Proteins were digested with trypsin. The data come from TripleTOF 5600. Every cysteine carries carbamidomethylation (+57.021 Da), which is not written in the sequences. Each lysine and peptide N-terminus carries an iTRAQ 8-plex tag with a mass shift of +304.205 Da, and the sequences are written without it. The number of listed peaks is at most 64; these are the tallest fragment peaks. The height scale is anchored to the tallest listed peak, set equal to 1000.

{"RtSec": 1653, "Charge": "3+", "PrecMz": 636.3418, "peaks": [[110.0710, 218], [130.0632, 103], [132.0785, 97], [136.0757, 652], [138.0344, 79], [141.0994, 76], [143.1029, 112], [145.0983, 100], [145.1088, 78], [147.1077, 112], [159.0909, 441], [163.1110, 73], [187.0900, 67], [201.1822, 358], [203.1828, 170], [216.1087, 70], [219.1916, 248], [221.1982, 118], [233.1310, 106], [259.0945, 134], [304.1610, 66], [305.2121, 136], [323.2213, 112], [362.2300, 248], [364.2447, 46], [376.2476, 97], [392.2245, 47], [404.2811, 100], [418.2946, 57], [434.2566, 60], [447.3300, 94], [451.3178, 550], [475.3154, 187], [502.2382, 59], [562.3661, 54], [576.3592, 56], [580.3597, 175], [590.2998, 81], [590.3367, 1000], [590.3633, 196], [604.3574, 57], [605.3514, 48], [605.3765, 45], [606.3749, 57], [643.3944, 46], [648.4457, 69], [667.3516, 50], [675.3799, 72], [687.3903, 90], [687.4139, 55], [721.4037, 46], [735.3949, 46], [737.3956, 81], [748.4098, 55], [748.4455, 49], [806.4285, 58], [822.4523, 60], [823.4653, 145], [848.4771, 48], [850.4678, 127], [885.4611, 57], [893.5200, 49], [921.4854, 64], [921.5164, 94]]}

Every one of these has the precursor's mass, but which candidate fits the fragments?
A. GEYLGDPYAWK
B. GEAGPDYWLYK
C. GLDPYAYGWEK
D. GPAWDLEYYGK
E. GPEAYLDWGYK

Selected: C, GLDPYAYGWEK. Matches among the b and y ions: 2 for A, 2 for B, 9 for C, 2 for D and 2 for E.

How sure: very high
Fragment annotation: b3 at 590.3367 | imm. Y at 136.0757 | y1 at 451.3178 | imm. W at 159.0909 | b1 at 362.2300 | b2 at 475.3154 | y2 at 580.3597 | y4 at 823.4653 | tag ion at 305.2121 | b5 at 850.4678 | a2 at 447.3300 | b4 at 687.3903 | b6 at 921.4854 | y4-17 at 806.4285